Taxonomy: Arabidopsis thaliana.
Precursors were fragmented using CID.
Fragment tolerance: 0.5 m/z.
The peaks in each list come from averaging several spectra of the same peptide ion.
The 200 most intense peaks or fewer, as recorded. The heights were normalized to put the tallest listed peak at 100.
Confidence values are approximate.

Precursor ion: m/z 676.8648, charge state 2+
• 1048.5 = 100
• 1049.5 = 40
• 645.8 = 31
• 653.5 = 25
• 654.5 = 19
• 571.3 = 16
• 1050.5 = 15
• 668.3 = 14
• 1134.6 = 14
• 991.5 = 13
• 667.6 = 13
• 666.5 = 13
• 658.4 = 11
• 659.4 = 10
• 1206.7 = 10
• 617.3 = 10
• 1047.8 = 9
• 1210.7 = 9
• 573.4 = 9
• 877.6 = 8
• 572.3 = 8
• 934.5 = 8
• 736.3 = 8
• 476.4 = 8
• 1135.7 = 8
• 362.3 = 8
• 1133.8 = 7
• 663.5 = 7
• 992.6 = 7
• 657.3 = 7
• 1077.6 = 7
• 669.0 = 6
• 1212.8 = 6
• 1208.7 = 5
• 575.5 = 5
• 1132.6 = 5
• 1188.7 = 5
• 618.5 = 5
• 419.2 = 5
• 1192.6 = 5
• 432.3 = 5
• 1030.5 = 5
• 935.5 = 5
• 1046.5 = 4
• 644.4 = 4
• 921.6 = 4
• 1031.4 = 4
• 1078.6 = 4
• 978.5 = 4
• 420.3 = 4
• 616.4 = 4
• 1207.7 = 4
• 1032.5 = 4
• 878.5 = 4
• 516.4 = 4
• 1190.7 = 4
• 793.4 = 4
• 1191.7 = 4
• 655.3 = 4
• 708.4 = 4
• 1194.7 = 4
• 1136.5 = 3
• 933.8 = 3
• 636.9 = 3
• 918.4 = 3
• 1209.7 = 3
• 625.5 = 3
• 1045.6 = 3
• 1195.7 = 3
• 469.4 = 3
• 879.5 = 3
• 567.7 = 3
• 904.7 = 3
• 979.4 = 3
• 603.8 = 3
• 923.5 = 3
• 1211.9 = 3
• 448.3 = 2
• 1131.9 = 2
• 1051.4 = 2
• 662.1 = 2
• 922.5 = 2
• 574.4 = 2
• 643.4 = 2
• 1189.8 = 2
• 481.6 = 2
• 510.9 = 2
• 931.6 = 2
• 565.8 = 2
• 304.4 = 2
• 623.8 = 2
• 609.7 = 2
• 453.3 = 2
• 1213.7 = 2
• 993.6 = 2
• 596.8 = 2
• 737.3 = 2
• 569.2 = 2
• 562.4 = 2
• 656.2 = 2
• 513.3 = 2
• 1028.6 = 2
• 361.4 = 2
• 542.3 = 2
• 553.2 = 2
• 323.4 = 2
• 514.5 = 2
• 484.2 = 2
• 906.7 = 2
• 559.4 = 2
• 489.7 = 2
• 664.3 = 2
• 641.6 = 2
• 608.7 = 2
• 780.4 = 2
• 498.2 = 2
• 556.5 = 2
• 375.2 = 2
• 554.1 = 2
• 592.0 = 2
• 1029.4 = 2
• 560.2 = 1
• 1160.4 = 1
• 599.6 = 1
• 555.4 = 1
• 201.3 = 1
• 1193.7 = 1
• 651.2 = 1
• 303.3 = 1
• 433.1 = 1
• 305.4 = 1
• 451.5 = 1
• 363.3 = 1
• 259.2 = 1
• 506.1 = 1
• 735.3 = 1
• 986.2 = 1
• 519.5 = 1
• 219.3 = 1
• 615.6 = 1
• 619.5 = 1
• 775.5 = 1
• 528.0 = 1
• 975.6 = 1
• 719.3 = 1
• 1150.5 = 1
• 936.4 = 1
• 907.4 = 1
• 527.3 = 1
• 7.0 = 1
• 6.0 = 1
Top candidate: (+304.21)-GGGPYGQGVTR
Confidence in the match: 90%
Monoisotopic mass: 1351.7151 Da | Backbone bonds with an ion: 9 of 10 | From protein: Thylakoid lumenal 15 kDa protein 1, chloroplastic (At2g44920, O22160) | Residues: 84-94 | Organism: Arabidopsis thaliana | Order not fixed by the main ion series: T10-R11
Marked peaks: [(991.5, "y_10"), (617.3, "y_6"), (573.4, "b_4"), (877.6, "y_8"), (934.5, "y_9"), (736.3, "b_5"), (476.4, "b_3"), (362.3, "b_1"), (992.6, "y_10 iso1"), (1077.6, "b_9"), (618.5, "y_6 iso1"), (419.2, "b_2"), (432.3, "y_4"), (935.5, "y_9 iso1"), (921.6, "b_7"), (1078.6, "b_9 iso1"), (978.5, "b_8"), (878.5, "y_8 iso1"), (793.4, "b_6"), (708.4, "a_5"), (979.4, "b_8 iso1"), (448.3, "a_3"), (922.5, "b_7 iso1"), (574.4, "b_4 iso1"), (737.3, "b_5 iso1"), (433.1, "y_4 iso1"), (363.3, "b_1 iso1")]